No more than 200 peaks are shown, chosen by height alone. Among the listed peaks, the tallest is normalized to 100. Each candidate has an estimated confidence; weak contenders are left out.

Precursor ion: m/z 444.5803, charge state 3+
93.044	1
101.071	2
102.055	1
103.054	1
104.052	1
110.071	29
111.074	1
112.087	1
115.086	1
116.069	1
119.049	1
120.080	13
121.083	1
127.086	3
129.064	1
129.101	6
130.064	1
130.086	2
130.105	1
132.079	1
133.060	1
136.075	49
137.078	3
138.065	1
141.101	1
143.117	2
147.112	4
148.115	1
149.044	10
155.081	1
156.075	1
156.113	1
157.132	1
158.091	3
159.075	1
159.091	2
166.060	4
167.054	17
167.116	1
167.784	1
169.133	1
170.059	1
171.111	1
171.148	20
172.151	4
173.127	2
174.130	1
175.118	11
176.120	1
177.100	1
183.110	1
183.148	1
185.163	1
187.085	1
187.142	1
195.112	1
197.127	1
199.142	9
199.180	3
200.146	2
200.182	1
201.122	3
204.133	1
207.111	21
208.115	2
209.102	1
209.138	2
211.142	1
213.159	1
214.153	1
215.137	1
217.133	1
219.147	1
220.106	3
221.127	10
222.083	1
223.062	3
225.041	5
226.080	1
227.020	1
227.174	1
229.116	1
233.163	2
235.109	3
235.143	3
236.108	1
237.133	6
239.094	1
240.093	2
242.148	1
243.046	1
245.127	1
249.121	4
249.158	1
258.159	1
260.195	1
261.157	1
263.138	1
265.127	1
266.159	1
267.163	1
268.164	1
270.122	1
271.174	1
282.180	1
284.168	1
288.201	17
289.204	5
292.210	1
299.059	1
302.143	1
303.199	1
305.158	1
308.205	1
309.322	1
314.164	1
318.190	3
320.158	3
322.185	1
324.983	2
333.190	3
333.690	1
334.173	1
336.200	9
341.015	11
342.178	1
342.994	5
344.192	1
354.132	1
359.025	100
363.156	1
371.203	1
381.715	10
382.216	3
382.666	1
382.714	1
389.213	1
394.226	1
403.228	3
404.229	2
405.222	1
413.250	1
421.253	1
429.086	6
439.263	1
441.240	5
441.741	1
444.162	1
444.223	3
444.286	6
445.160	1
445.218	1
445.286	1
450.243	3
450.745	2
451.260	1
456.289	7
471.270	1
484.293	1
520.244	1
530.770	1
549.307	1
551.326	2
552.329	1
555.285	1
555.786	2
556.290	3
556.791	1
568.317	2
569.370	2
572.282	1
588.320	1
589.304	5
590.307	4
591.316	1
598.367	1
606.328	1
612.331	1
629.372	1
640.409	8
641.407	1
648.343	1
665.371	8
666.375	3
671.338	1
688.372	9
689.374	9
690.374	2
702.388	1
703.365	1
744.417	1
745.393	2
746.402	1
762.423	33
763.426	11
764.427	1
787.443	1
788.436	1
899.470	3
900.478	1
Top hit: AYVVHPPFVFR
Confidence: 99%
Competing matches: none
PTMs: none; Share of listed intensity explained: 35%; Measured neutral mass: 1330.719 Da
What each peak is: 110.07 [H immonium]; 111.07 [H immonium isotope]; 112.09 [R-NH3 immonium]; 120.08 [F immonium]; 121.08 [F immonium isotope]; 136.08 [Y immonium]; 137.08 [Y immonium isotope]; 158.09 [y(1)-NH3]; 175.12 [y(1)]; 176.12 [y(1) isotope]; 207.11 [a(2)]; 208.12 [a(2) isotope]; 305.16 [y(2)-NH3]; 322.19 [y(2)]; 333.19 [y(5)++]; 333.69 [y(5)++ isotope]; 334.17 [b(3)]; 336.20 [internal-VVH]; 342.18 [internal-PPF]; 344.19 [internal-PFV]; 381.72 [y(6)++]; 382.22 [y(6)++ isotope]; 421.25 [y(3)]; 450.24 [y(7)++]; 450.75 [y(7)++ isotope]; 549.31 [y(9)++]; 568.32 [y(4)]; 648.34 [y(5)-NH3]; 665.37 [y(5)]; 666.38 [y(5) isotope]; 745.39 [y(6)-NH3]; 746.40 [y(6)-NH3 isotope]; 762.42 [y(6)]; 763.43 [y(6) isotope]; 764.43 [y(6) 2nd isotope]
Looks chimeric with: VVVWDLR/2 at m/z 443.76, with 199.14 [b(2)]; 288.20 [y(2)]; 403.23 [y(3)]; 589.30 [y(4)]; 688.37 [y(5)]; 787.44 [y(6)]

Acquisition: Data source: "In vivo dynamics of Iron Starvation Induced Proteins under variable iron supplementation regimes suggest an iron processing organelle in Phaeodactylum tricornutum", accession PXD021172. This sample is of Phaeodactylum tricornutum origin. Experimental condition: material: cells. Protein cleavage by trypsin. The experiment used Q Exactive Plus as its mass spectrometer.